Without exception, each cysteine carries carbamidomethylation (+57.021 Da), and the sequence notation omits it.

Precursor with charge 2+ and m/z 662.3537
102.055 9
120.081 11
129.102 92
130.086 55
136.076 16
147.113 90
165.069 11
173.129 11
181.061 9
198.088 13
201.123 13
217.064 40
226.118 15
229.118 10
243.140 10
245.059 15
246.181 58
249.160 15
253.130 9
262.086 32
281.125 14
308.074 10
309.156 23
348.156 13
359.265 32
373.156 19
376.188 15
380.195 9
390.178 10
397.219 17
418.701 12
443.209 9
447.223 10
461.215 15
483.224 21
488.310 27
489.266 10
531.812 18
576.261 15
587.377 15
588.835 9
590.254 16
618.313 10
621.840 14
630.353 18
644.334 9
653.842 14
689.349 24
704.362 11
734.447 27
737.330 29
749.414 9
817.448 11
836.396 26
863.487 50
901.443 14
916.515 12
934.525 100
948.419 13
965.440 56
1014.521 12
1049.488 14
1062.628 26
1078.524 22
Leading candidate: M(ox)NKAEFVELVK 0.99
Mods: oxidation on M1
Chemical formula: C59H98N14O18S
Intensity explained: 76%
Residues the ladder does not order: none
Assignments: 147.113 y_1+ +K | 246.181 y_2+ +V | 359.265 y_3+ +L | 488.310 y_4+ +E | 587.377 y_5+ +V | 734.447 y_6+ +F | 863.487 y_7+ +E | 934.525 y_8+ +A | 1062.628 y_9+ +K | 531.812 y_9++ | 588.835 y_10++ +N | 262.086 b_2+ +M(ox)N | 390.178 b_3+ +K | 461.215 b_4+ +A | 737.330 b_6+ +EF | 836.396 b_7+ +V | 418.701 b_7++ | 965.440 b_8+ +E | 483.224 b_8++ | 1078.524 b_9+ +L | 129.102 y_1-H2O+ | 130.086 y_1-NH3+ | 916.515 y_8-H2O+ | 198.088 b_2-CH4SO+ | 245.059 b_2-NH3+ | 373.156 b_3-NH3+ | 397.219 b_4-CH4SO+ | 443.209 b_4-H2O+ | 901.443 b_8-CH4SO+ | 948.419 b_8-NH3+ | 1014.521 b_9-CH4SO+ | 630.353 p-CH4SO++ | 653.842 p-NH3++ | 201.123 int(VE-CO) | 229.118 int(VE) | 348.156 int(AEF) | 376.188 int(EFV) | 447.223 int(AEFV) | 102.055 imm E | 120.081 imm F

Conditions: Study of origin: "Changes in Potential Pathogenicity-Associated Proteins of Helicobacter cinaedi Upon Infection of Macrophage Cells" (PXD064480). The specimen is from Helicobacter cinaedi CCUG 18818 = ATCC BAA-847. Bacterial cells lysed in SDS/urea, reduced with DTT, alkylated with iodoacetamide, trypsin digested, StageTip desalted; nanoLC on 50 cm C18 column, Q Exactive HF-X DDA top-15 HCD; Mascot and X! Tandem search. Conditions of this sample: strain: ATCC BAA-847. Digestion was done with trypsin.